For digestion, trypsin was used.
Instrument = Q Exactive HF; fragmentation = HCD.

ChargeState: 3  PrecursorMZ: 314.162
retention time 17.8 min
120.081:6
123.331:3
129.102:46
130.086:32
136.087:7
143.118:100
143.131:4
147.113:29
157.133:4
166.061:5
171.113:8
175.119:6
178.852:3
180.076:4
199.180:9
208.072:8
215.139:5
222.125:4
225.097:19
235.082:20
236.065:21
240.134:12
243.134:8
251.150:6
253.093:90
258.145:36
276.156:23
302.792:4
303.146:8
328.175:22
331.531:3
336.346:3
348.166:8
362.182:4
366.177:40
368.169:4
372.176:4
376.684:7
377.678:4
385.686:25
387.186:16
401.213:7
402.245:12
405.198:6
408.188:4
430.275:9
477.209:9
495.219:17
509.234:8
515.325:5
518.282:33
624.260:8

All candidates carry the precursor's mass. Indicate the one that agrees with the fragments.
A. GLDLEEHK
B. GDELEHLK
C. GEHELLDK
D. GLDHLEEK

Best fit: D
Matched b and y ions by option: 4 for A, 1 for B, 1 for C and 7 for D.

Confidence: 0.99
Assigned peaks:
147.113	y1
276.156	y2
405.198	y3
518.282	y4
328.175	y5^2+
385.686	y6^2+
171.113	b2
129.102	y1-18
130.086	y1-17
387.186	y3-18
376.684	y6-18^2+
143.118	a2
258.145	a3
215.139	internal LE-28
225.097	internal DH-28
243.134	internal LE
251.150	internal HL
253.093	internal DH
366.177	internal LDH
372.176	internal LEE
495.219	internal DHLE
509.234	internal HLEE